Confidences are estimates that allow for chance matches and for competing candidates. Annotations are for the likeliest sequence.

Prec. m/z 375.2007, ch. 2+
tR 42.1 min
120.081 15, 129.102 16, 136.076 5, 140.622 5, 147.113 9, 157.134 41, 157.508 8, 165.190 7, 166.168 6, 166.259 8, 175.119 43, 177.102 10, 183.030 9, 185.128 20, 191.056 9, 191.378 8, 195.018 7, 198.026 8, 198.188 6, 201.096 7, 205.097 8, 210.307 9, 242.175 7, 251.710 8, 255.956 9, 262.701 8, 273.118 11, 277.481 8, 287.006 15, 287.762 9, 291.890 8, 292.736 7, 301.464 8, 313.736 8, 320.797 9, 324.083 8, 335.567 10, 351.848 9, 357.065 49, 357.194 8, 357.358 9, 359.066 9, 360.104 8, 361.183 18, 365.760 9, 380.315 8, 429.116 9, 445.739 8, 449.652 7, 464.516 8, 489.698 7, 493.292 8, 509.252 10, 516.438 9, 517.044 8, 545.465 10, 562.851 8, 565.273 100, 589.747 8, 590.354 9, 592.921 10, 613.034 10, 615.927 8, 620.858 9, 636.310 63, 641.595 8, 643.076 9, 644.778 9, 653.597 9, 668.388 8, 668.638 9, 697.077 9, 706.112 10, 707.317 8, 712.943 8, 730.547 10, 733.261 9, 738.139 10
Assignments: {"175.119": "y1 +R", "361.183": "y3 +AD", "565.273": "y5 +GF", "636.310": "y6 +A", "185.128": "b2 +LA", "273.118": "y2-NH3", "157.134": "a2", "120.081": "imm F"}
Candidates, best first:
1) LAGFADR (prob. 0.75)
2) something unlisted (prob. 0.25)
Precursor neutral mass: 748.387 Da

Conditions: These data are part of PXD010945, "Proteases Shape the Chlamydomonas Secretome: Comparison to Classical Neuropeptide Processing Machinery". The sample originates from Chlamydomonas reinhardtii. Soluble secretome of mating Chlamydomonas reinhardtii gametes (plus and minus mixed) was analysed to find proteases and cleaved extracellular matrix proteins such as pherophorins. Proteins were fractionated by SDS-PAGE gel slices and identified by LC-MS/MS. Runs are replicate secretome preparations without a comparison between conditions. Conditions of this sample: material: soluble secretome of mating gametes; extract: SDS-PAGE gel slice, tryptic digest. enzyme=trypsin. Data acquired on Orbitrap Fusion.